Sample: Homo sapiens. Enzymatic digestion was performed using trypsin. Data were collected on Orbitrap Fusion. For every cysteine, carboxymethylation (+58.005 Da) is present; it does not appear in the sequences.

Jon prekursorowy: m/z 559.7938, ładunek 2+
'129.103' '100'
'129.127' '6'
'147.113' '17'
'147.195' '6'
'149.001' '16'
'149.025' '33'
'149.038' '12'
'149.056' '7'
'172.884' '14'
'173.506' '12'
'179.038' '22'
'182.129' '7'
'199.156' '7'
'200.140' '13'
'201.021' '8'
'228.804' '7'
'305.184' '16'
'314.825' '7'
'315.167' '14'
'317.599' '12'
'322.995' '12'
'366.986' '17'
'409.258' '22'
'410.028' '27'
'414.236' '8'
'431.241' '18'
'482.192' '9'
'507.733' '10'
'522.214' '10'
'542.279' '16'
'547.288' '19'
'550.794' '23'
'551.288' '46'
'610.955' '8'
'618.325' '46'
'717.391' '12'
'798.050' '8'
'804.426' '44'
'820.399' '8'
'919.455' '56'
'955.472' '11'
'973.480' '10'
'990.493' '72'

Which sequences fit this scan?
KADSVANQGTK (secure)

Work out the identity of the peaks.
y1-H2O at 129.103, y10 at 990.493, y9 at 919.455, precursor-NH3++ at 551.288, y6 at 618.325, y8 at 804.426, precursor-H2O++ at 550.794, y5 at 547.288, y1 at 147.113, y3 at 305.184, b3 at 315.167, b2 at 200.140, y7 at 717.391, b2-H2O at 182.129

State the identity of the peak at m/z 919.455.
Peak m/z 919.455 -> y9: the last 9 residues (DSVANQGTK), charge 1+.

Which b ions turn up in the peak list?
b2 and b3.

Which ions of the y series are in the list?
y1, y3, y5, y6, y7, y8, y9 and y10.